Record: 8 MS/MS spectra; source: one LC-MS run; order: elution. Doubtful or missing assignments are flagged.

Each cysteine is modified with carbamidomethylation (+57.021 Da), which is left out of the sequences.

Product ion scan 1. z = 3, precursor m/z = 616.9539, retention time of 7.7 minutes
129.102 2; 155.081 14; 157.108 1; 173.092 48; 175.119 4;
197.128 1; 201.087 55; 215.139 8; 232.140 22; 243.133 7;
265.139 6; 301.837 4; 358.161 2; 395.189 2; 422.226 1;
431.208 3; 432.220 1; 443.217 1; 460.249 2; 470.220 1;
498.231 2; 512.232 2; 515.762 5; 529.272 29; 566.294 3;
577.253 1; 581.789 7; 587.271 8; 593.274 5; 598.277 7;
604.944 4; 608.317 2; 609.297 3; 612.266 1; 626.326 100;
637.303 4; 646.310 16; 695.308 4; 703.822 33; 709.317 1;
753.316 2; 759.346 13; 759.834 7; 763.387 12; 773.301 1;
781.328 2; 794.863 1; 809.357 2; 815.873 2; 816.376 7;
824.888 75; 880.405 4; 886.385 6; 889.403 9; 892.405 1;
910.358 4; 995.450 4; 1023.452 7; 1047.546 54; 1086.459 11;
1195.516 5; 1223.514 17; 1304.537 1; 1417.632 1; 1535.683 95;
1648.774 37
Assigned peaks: y1 +R at 175.119, y2 +G at 232.140, y4 +AE at 432.220, y5 +P at 529.272, y5 2+ at 265.139, y6 +P at 626.326, y7 +H at 763.387, y8 2+ +R at 460.249, y9 +Q at 1047.546, y10 2+ +D at 581.789, y11 2+ +E at 646.310, y12 2+ +D at 703.822, y13 +E at 1535.683, y14 +L at 1648.774, y14 2+ at 824.888, y15 2+ +E at 889.403, y15 3+ at 593.274, b2 +AE at 201.087, b4 +LE at 443.217, b9 at 1086.459, b10 +H at 1223.514, b10 2+ at 612.266, b12 +PP at 1417.632, b12 2+ at 709.317, b14 2+ +AE at 809.357, y1-H2O at 157.108, y6-H2O at 608.317, y6-NH3 at 609.297, y9-NH3 2+ at 515.762, y11-H2O 2+ at 637.303, y12-NH3 2+ at 695.308, y13-H2O 2+ at 759.346, y13-NH3 2+ at 759.834, y14-H2O 2+ at 815.873, y14-NH3 2+ at 816.376, y15-H2O 2+ at 880.405, a2 at 173.092, int. EL-CO at 215.139, int. EL at 243.133, int. LED at 358.161, int. PPAE at 395.189, int. QRH at 422.226
Candidates, best first:
#1 AELEDEDQRHPPAEGR [99%]
Modified residues: none
Formula: C75H117N25O30
Precursor mass error: +0.0 ppm
Matched intensity: 89%
Species: Sordaria macrospora
Observed mass: 1847.840 Da

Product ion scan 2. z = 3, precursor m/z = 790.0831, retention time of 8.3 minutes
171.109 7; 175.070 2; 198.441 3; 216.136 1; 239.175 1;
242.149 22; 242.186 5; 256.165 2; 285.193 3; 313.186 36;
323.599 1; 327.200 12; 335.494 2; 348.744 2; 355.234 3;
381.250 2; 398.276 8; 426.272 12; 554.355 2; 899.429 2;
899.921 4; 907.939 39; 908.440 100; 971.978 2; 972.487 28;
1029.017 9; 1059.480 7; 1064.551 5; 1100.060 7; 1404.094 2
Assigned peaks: y11 at 1059.480, y19 2+ at 907.939, y20 2+ +K at 971.978, b3 +AVA at 242.149, b4 +A at 313.186, b5 +L at 426.272, y19-NH3 2+ at 899.429, a4 at 285.193, a5 at 398.276, int. AAL at 256.165, int. VAAL at 355.234
Candidates, best first:
#1 AVAALKPATTGTARPGSSASSSHSR [60%]
#2 something else [40%]
Observed mass: 2367.227 Da

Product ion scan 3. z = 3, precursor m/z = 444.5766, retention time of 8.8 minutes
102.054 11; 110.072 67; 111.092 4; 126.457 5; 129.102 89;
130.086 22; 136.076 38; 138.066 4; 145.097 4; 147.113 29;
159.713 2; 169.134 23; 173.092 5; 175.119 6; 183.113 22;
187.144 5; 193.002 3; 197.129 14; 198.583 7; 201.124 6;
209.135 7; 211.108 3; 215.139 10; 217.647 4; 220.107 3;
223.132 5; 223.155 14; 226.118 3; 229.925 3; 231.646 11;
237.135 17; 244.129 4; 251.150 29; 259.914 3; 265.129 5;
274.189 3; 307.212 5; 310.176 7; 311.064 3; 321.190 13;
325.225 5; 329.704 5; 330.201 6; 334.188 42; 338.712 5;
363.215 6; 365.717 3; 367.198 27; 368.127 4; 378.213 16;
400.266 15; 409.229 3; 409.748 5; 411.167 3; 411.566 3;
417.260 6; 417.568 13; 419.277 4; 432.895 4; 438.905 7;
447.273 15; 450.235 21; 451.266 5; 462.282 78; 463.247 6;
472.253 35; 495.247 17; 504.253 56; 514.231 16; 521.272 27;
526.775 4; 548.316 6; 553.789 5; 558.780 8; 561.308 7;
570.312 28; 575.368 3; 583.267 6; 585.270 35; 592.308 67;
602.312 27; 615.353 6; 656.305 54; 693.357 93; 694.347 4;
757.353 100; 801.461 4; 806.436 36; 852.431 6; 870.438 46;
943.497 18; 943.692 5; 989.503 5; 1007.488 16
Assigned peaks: y1 +K at 147.113, y2 +Y at 310.176, y3 +G at 367.198, y4 +M[+15.9949] at 514.231, y5 +A at 585.270, y6 +A at 656.305, y7 +T at 757.353, y8 +L at 870.438, y9 +H at 1007.488, y9 2+ at 504.253, y10 2+ +V at 553.789, y11 2+ +P at 602.312, b3 +KPV at 325.225, b4 +H at 462.282, b4 2+ at 231.646, b5 +L at 575.368, b6 2+ +T at 338.712, b8 2+ +AA at 409.748, y1-H2O at 129.102, y1-NH3 at 130.086, y4-CH4SO at 450.235, y5-CH4SO at 521.272, y6-CH4SO at 592.308, y7-CH4SO at 693.357, y8-CH4SO at 806.436, y8-H2O at 852.431, y9-CH4SO at 943.497, y9-CH4SO 2+ at 472.253, y9-H2O 2+ at 495.247, y11-CH4SO 2+ at 570.312, b3-H2O at 307.212, b4-NH3 2+ at 223.132, b6-H2O 2+ at 329.704, b6-NH3 2+ at 330.201, b7-NH3 2+ at 365.717, b8-NH3 at 801.461, precursor-NH3 3+ at 438.905, int. TA-CO at 145.097, int. PV-CO at 169.134, int. TA at 173.092, int. LT-CO at 187.144, int. PV at 197.129, int. LT at 215.139, int. HL-CO at 223.155, int. TAA-H2O at 226.118, int. VH at 237.135, int. TAA at 244.129, int. HL at 251.150, int. PVH at 334.188, int. M[+15.9949]GY at 368.127, int. PVHL at 447.273, int. VHLT at 451.266, int. PVHLT at 548.316, Imm-H at 110.072, Imm-Y at 136.076
Candidates, best first:
#1 KPVHLTAAM[+15.9949]GYK [99%]
Modified residues: oxidation on M9
Formula: C60H98N16O16S
Precursor mass error: +0.9 ppm
Matched intensity: 85%
Species: Sordaria macrospora
Observed mass: 1330.708 Da

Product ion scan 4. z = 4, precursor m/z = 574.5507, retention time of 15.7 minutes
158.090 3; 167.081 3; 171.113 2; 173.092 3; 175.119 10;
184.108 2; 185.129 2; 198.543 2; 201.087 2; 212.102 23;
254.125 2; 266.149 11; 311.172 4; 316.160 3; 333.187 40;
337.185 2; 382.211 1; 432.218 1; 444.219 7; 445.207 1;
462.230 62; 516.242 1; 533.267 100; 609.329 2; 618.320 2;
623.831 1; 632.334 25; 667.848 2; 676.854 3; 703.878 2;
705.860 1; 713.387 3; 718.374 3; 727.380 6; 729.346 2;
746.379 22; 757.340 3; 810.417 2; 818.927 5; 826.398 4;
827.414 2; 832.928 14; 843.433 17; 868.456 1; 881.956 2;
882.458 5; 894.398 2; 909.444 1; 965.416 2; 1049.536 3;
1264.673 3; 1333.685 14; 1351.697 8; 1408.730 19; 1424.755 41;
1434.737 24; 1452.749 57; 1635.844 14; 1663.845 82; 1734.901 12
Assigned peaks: y1 +R at 175.119, y3 +GT at 333.187, y4 +E at 462.230, y5 +A at 533.267, y6 +V at 632.334, y7 +N at 746.379, y8 +P at 843.433, b12 at 1264.673, b13 +S at 1351.697, b14 +T at 1452.749, b16 +PN at 1663.845, b17 2+ +V at 881.956, y1-NH3 at 158.090, y3-NH3 at 316.160, y4-H2O at 444.219, y4-NH3 at 445.207, y5-NH3 at 516.242, y7-NH3 at 729.346, y8-NH3 at 826.398, b10-NH3 at 1049.536, b12-H2O 2+ at 623.831, b13-H2O at 1333.685, b13-NH3 2+ at 667.848, b14-H2O at 1434.737, b14-NH3 2+ at 718.374, a14 at 1424.755, a16 at 1635.844, int. VA at 171.113, int. AE-CO at 173.092, int. PN-CO at 184.108, int. AE at 201.087, int. PN at 212.102, int. PNV at 311.172, int. PNVA at 382.211
Candidates, best first:
#1 SSGTPQRRPVPTSTPNVAEGTR [90%]
Modified residues: none
Formula: C94H159N33O34
Precursor mass error: +0.4 ppm
Matched intensity: 84%
Species: Sordaria macrospora
Observed mass: 2294.174 Da

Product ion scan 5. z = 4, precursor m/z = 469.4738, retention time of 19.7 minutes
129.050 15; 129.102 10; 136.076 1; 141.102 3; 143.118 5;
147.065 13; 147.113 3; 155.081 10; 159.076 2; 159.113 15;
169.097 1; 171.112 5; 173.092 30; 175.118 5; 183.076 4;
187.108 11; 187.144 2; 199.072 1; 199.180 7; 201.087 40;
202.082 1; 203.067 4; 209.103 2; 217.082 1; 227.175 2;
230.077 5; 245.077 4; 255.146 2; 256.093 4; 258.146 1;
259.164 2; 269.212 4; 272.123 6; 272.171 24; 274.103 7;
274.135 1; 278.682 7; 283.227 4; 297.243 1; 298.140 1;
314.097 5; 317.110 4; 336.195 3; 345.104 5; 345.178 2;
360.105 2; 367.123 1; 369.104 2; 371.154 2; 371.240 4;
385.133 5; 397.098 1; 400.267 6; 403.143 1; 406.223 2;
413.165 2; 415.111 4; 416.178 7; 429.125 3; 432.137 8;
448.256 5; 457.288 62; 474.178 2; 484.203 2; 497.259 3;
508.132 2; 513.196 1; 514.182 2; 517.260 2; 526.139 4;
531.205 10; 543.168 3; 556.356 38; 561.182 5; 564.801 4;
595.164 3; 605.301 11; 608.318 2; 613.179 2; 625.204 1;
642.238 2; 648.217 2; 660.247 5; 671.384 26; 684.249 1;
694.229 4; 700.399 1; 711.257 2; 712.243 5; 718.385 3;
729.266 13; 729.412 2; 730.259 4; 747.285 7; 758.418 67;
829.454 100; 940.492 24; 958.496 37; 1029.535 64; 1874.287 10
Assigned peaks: y1 +R at 175.118, y2 +P at 272.171, y3 +K at 400.267, y4 +G at 457.288, y5 +V at 556.356, y5 2+ at 278.682, y6 +D at 671.384, y6 2+ at 336.195, y7 +S at 758.418, y8 +A at 829.454, y9 +E at 958.496, y10 +A at 1029.535, y11 2+ +V at 564.801, y12 2+ +S at 608.318, b2 +VS at 187.108, b4 +ND at 416.178, b5 +D at 531.205, b6 +E at 660.247, b7 +S at 747.285, y2-NH3 at 255.146, y8-H2O 2+ at 406.223, y9-H2O at 940.492, b2-H2O at 169.097, b5-H2O at 513.196, b5-NH3 at 514.182, b6-H2O at 642.238, b7-H2O at 729.266, b7-NH3 at 730.259, a2 at 159.113, int. VA-CO at 143.118, int. AS at 159.076, int. VA at 171.112, int. AE-CO at 173.092, int. AE-H2O at 183.076, int. ES-H2O at 199.072, int. AE at 201.087, int. SN at 202.082, int. SD at 203.067, int. ES at 217.082, int. ND at 230.077, int. DE at 245.077, int. ASD-H2O at 256.093, int. SVA at 258.146, int. AEA at 272.123, int. ASD at 274.103, int. SND at 317.110, int. NDD at 345.104, int. DDE at 360.105, int. EASD at 403.143, int. SNDD at 432.137
Candidates, best first:
#1 VSNDDESVAEASDVGKPR [99%]
Modified residues: none
Formula: C75H123N23O33
Precursor mass error: +0.4 ppm
Matched intensity: 79%
Species: Sordaria macrospora
Observed mass: 1873.866 Da

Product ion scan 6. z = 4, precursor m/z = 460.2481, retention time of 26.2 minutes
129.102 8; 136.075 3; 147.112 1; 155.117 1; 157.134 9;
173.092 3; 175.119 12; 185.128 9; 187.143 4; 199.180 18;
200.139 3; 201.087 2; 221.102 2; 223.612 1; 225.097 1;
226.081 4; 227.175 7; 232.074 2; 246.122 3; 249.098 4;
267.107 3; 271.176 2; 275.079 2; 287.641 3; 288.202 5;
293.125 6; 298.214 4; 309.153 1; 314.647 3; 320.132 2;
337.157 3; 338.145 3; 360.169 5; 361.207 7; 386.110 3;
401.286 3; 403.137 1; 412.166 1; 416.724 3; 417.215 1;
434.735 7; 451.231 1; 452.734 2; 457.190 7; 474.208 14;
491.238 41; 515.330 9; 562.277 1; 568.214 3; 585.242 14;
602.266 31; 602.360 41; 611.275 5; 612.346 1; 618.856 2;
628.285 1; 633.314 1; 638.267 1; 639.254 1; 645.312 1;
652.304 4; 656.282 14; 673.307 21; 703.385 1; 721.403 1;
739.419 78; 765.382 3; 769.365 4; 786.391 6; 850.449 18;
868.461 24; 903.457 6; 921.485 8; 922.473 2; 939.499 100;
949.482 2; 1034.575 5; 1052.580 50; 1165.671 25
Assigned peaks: y1 +R at 175.119, y2 +L at 288.202, y3 +I at 401.286, y4 +N at 515.330, y5 +S at 602.360, y6 +H at 739.419, y7 +E at 868.461, y7 2+ at 434.735, y8 +A at 939.499, y9 +I at 1052.580, y10 +L at 1165.671, y11 2+ +A at 618.856, b2 +KA at 200.139, b3 +C at 360.169, b4 +N at 474.208, b5 +Q at 602.266, b6 +A at 673.307, b6 2+ at 337.157, b7 +L at 786.391, y2-NH3 at 271.176, y6-H2O at 721.403, y6-H2O 2+ at 361.207, y7-H2O at 850.449, y8-H2O at 921.485, y8-NH3 at 922.473, y9-H2O at 1034.575, b4-NH3 at 457.190, b5-NH3 at 585.242, b5-NH3 2+ at 293.125, b6-NH3 at 656.282, b7-NH3 at 769.365, a6 at 645.312, int. AL-CO at 157.134, int. AE-CO at 173.092, int. AL at 185.128, int. LI-CO at 199.180, int. AE at 201.087, int. HS at 225.097, int. LI at 227.175, int. AC at 232.074, int. EH-H2O at 249.098, int. EH at 267.107, int. CN at 275.079, int. ALI at 298.214, int. AEH-H2O at 320.132, int. AEH at 338.145, int. CNQ at 403.137, int. IAEH at 451.231
Candidates, best first:
#1 KACNQALIAEHSNILR [99%]
Modified residues: only the fixed ones
Formula: C77H132N26O24S
Precursor mass error: +0.2 ppm
Matched intensity: 84%
Species: Sordaria macrospora
Observed mass: 1836.963 Da

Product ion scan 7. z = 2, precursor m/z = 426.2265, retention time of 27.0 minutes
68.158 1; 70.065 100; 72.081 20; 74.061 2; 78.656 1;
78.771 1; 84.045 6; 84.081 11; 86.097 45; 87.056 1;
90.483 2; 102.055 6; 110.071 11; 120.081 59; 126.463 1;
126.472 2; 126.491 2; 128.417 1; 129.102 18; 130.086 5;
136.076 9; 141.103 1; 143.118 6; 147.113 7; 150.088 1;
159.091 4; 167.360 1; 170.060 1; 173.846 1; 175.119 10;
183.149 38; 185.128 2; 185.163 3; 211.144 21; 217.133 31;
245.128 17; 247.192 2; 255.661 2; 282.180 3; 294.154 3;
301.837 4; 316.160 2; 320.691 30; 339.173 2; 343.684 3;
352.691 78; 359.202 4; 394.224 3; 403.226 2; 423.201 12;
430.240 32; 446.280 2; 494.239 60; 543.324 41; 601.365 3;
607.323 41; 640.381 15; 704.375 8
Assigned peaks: y1 +R at 175.119, y3 +TM[+15.9949] at 423.201, y4 +A at 494.239, y5 +L at 607.323, y6 +P at 704.375, y6 2+ at 352.691, b2 +FP at 245.128, y3-CH4SO at 359.202, y4-CH4SO at 430.240, y5-CH4SO at 543.324, y6-CH4SO at 640.381, y6-CH4SO 2+ at 320.691, y6-H2O 2+ at 343.684, a2 at 217.133, precursor-CH4SO 2+ at 394.224, int. PL-CO at 183.149, int. LA at 185.128, int. PL at 211.144, int. PLA at 282.180, Imm-P at 70.065, Imm-T at 74.061, Imm-L/I at 86.097, Imm-F at 120.081
Candidates, best first:
#1 FPLATM[+15.9949]R [99%]
Modified residues: oxidation on M6
Formula: C38H62N10O10S
Precursor mass error: +1.6 ppm
Matched intensity: 82%
Species: Sordaria macrospora
Observed mass: 850.438 Da

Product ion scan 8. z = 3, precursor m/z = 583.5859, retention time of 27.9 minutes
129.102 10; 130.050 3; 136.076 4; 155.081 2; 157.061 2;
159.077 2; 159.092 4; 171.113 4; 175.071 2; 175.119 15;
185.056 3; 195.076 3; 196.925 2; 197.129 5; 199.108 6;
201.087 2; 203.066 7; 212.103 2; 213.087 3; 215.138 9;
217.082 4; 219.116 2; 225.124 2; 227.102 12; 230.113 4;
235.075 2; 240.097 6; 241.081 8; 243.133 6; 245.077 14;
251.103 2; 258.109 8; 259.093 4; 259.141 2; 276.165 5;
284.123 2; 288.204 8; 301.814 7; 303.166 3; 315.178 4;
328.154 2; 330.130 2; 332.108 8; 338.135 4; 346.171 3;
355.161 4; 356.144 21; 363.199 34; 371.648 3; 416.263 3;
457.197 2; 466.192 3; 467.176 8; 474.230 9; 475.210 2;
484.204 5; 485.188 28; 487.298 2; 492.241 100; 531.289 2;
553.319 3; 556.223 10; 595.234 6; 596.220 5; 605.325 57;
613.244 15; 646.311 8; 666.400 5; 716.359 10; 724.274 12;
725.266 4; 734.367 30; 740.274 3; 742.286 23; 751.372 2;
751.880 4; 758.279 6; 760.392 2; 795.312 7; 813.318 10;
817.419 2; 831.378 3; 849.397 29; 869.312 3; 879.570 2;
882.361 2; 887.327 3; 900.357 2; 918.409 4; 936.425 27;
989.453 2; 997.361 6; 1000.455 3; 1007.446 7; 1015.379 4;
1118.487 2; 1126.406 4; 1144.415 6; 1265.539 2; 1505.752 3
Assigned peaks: y1 +R at 175.119, y2 +T at 276.165, y3 +S at 363.199, y4 +E at 492.241, y5 +I at 605.325, y5 2+ at 303.166, y6 +E at 734.367, y7 +D at 849.397, y8 +S at 936.425, y11 +EEA at 1265.539, b2 +QE at 258.109, b3 +P at 355.161, b4 +E at 484.204, b5 +E at 613.244, b6 +E at 742.286, b7 +A at 813.318, b8 +S at 900.357, b9 +D at 1015.379, b10 +E at 1144.415, y2-NH3 at 259.141, y3-NH3 at 346.171, y4-H2O at 474.230, y4-NH3 at 475.210, y6-H2O at 716.359, y7-H2O at 831.378, y8-H2O at 918.409, y9-H2O at 989.453, y10-H2O at 1118.487, b2-H2O at 240.097, b2-NH3 at 241.081, b3-NH3 at 338.135, b4-H2O at 466.192, b4-NH3 at 467.176, b5-H2O at 595.234, b5-NH3 at 596.220, b6-H2O at 724.274, b6-NH3 at 725.266, b7-H2O at 795.312, b9-H2O at 997.361, b10-H2O at 1126.406, a2 at 230.113, int. AS at 159.077, int. SD-CO at 175.071, int. SD-H2O at 185.056, int. EP-CO at 199.108, int. EA at 201.087, int. SD at 203.066, int. EI-CO at 215.138, int. ES at 217.082, int. EI-H2O at 225.124, int. EP at 227.102, int. EI at 243.133, int. DE at 245.077, int. EE at 259.093, int. EEA at 330.130, int. SDE at 332.108, int. EPE at 356.144, int. EPEE at 485.188, int. PEEEA at 556.223
Candidates, best first:
#1 QEPEEEASDEIESTR [99%]
Modified residues: none
Formula: C69H109N19O34
Precursor mass error: -1.5 ppm
Matched intensity: 82%
Species: Sordaria macrospora
Observed mass: 1747.736 Da

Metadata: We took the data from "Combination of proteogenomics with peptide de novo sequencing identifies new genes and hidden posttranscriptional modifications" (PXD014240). The sample originates from Sordaria macrospora. The sample: strain: R19027 (wild type); genotype: wild type; genome: PRJNA391581; material: mycelium; time: 7 days; medium: BMM liquid medium; method: trypsin digestion, pH 8. The proteins underwent trypsin digestion.